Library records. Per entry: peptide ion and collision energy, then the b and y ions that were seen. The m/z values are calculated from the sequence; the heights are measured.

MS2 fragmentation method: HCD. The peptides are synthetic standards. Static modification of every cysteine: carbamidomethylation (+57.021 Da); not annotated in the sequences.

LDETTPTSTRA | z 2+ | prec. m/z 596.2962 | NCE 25
229.118  22 = b2 / 246.156  1 = y2 / 316.672  6 = y6(2+) / 347.204  2 = y3 / 358.161  13 = b3 / 367.196  3 = y7(2+) / 434.236  4 = y4 / 459.209  9 = b4 / 482.241  4 = y9(2+) / 535.283  2 = y5 /
551.772  1 = b10(2+) / 560.256  11 = b5 / 632.336  100 = y6 / 733.384  20 = y7 / 834.432  15 = y8 / 963.474  9 = y9 / 1078.501  5 = y10

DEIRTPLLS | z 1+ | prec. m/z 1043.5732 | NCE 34
219.134  4 = y2 / 245.077  22 = b2 / 332.218  2 = y3 / 358.161  9 = b3 / 429.271  30 = y4 / 514.262  49 = b4 / 530.318  7 = y5 / 615.310  24 = b5 / 686.420  6 = y6 / 799.504  100 = y7 /
825.446  9 = b7 / 928.546  60 = y8 / 938.531  38 = b8

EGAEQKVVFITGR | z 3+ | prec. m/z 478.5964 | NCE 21
175.119  2 = y1 / 187.071  2 = b2 / 223.640  8 = y4(2+) / 232.140  9 = y2 / 258.108  2 = b3 / 297.174  24 = y5(2+) / 333.188  56 = y3 / 346.708  6 = y6(2+) / 371.690  6 = b7(2+) / 421.224  6 = b8(2+) /
446.272  55 = y4 / 460.290  5 = y8(2+) / 494.759  3 = b9(2+) / 515.210  1 = b5 / 524.319  5 = y9(2+) / 551.301  1 = b10(2+) / 588.840  5 = y10(2+) / 593.341  100 = y5 / 601.824  1 = b11(2+) / 624.359  8 = y11(2+) /
643.305  4 = b6 / 652.870  7 = y12(2+) / 692.409  20 = y6 / 742.373  10 = b7 / 841.441  7 = b8 / 988.510  4 = b9

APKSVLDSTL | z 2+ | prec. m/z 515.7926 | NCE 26
132.102  100 = y1 / 169.097  8 = b2 / 233.150  64 = y2 / 297.192  9 = b3 / 320.182  8 = y3 / 384.224  68 = b4 / 399.721  12 = b8(2+) / 450.245  45 = b9(2+) / 480.274  29 = y9(2+) / 483.293  10 = b5 /
548.293  9 = y5 / 596.377  33 = b6 / 711.404  46 = b7 / 798.436  72 = b8 / 862.488  10 = y8 / 899.483  97 = b9 / 959.541  6 = y9

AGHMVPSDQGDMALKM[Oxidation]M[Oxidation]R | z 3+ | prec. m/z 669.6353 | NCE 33
175.119  12 = y1 / 266.125  100 = b3 / 299.146  2 = y4(2+) / 391.207  2 = y6(2+) / 397.165  71 = b4 / 398.176  16 = b8(2+) / 456.727  7 = y7(2+) / 469.190  11 = y3 / 490.716  2 = b10(2+) / 496.234  87 = b5 /
514.240  2 = y8(2+) / 548.230  4 = b11(2+) / 597.285  20 = y4 / 606.780  11 = y10(2+) / 664.294  8 = y11(2+) / 707.810  4 = y12(2+) / 710.369  11 = y5 / 756.336  89 = y13(2+) / 781.406  17 = y6 / 795.345  8 = b8 /
805.870  24 = y14(2+) / 871.391  12 = y15(2+) / 912.446  10 = y7 / 923.404  2 = b9 / 1084.495  8 = y9 / 1095.452  10 = b11

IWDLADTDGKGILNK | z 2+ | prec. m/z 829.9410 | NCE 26
261.156  33 = y2 / 300.171  44 = b2 / 374.240  33 = y3 / 415.198  100 = b3 / 528.282  22 = b4 / 544.345  22 = y5 / 599.319  22 = b5 / 622.846  22 = y12(2+) / 680.359  56 = y13(2+) / 714.346  11 = b6 /
729.462  33 = y7 / 773.399  67 = y14(2+) / 844.489  11 = y8 / 930.420  11 = b8 / 945.536  33 = y9 / 1060.563  56 = y10 / 1131.600  67 = y11 / 1244.684  22 = y12 / 1285.642  22 = b12 / 1359.711  56 = y13

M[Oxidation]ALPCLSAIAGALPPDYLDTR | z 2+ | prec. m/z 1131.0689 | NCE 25
219.080  6 = b2 / 276.167  5 = y2 / 332.164  15 = b3 / 391.194  2 = y3 / 589.247  2 = b5 / 667.341  4 = y5 / 702.331  4 = b6 / 789.363  3 = b7 / 860.400  6 = b8 / 879.421  4 = y7 /
965.491  25 = y18(2+) / 973.485  11 = b9 / 976.473  100 = y8 / 1022.033  4 = y19(2+) / 1044.522  10 = b10 / 1089.557  16 = y9 / 1101.543  4 = b11 / 1160.595  5 = y10 / 1172.580  15 = b12 / 1217.616  21 = y11 /
1285.664  31 = b13 / 1288.653  24 = y12 / 1401.737  9 = y13 / 1472.774  4 = y14 / 1559.806  9 = y15 / 1929.974  10 = y18

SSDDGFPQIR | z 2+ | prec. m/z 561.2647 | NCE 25
175.071  16 = b2 / 175.119  5 = y1 / 288.203  3 = y2 / 290.098  5 = b3 / 405.125  9 = b4 / 416.262  3 = y3 / 462.147  4 = b5 / 474.233  2 = y8(2+) / 513.314  100 = y4 / 517.749  2 = y9(2+) /
609.215  10 = b6 / 660.383  10 = y5 / 717.404  23 = y6 / 832.431  16 = y7 / 947.458  22 = y8

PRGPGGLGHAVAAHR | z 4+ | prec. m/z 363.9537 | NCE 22
127.584  2 = b2(2+) / 156.095  4 = b3(2+) / 156.593  5 = y2(2+) / 175.119  15 = y1 / 192.111  3 = y3(2+) / 227.630  8 = y4(2+) / 233.132  9 = b5(2+) / 254.161  7 = b2 / 254.477  11 = y7(3+) / 261.643  7 = b6(2+) /
273.484  10 = y8(3+) / 277.152  36 = b9(3+) / 300.831  33 = b10(3+) / 311.183  20 = b3 / 312.178  18 = y2 / 312.682  14 = y6(2+) / 318.185  6 = b7(2+) / 330.186  9 = y10(3+) / 333.854  15 = b11(3+) / 346.696  3 = b8(2+) /
349.193  3 = y11(3+) / 357.533  7 = b12(3+) / 381.212  18 = y7(2+) / 381.544  6 = y12(3+) / 383.215  28 = y3 / 400.551  4 = y13(3+) / 409.723  51 = y8(2+) / 415.225  68 = b9(2+) / 426.899  2 = b14(3+) / 450.744  57 = b10(2+) /
452.585  18 = y14(3+) / 454.252  100 = y4 / 465.257  7 = b5 / 466.265  12 = y9(2+) / 494.775  22 = y10(2+) / 500.278  15 = b11(2+) / 522.278  32 = b6 / 523.286  49 = y11(2+) / 535.796  17 = b12(2+) / 553.320  37 = y5 /
571.315  6 = b13(2+) / 571.812  5 = y12(2+) / 600.323  2 = y13(2+) / 624.358  24 = y6 / 635.362  6 = b7 / 692.384  18 = b8 / 818.438  1 = y8